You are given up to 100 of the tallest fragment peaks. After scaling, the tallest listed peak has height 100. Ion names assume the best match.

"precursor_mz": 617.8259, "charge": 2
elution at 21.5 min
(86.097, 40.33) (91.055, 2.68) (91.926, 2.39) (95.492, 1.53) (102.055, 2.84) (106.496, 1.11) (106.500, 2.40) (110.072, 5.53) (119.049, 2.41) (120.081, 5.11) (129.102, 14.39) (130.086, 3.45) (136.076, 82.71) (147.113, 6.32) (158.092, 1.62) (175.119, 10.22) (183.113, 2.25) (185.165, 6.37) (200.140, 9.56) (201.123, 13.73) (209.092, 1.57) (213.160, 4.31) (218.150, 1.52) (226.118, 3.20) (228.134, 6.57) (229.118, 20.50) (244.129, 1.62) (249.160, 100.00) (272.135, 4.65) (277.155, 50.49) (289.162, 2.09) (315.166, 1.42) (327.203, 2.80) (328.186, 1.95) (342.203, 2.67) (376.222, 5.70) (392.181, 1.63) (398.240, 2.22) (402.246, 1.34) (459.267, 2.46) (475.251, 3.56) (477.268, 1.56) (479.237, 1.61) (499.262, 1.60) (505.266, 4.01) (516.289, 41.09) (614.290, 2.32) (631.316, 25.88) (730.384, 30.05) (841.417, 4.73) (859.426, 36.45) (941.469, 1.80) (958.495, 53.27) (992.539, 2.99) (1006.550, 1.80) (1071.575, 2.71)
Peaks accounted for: y1 175.119 | y2 289.162 | y3 402.246 | y4 459.267 | y5 516.289 | y6 631.316 | y7 730.384 | y8 859.426 | y9 958.495 | y10 1071.575 | b2 277.155 | b3 376.222 | b4 505.266 | y1-NH3 158.092 | y2-NH3 272.135 | y5-NH3 499.262 | y6-NH3 614.290 | y8-H2O 841.417 | y9-NH3 941.469 | a2 249.160 | a4 477.268 | internal IV-CO 185.165 | internal IN-CO 200.140 | internal VE-CO 201.123 | internal IV 213.160 | internal IN 228.134 | internal VE 229.118 | internal VEV 328.186 | internal IVE 342.203 | immonium L/I 86.097 | immonium E 102.055 | immonium Y 136.076
Ranking:
- YIVEVDGGINR (confidence 0.99)
Elemental formula: C54H87N15O18; Monoisotopic mass: 1233.6354 Da; Mass error: +1.5 ppm; Backbone bonds with an ion: 10 of 10; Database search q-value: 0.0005; Measured neutral mass: 1233.637 Da; Residues whose order the peaks leave open: none

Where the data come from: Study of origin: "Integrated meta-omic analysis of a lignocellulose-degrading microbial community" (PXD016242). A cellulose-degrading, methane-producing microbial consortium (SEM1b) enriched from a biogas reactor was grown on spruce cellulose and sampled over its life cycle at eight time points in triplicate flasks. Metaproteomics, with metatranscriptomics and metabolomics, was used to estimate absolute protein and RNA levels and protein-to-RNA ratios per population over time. The sample: organism: SEM1b microbial consortium (Ruminiclostridium thermocellum, Coprothermobacter proteolyticus, Methanothermobacter thermautotrophicus and others); material: cells from culture; medium: spruce cellulose medium; time: 13 h. The digest was prepared with trypsin. Spectra from Q Exactive, fragmentation method HCD.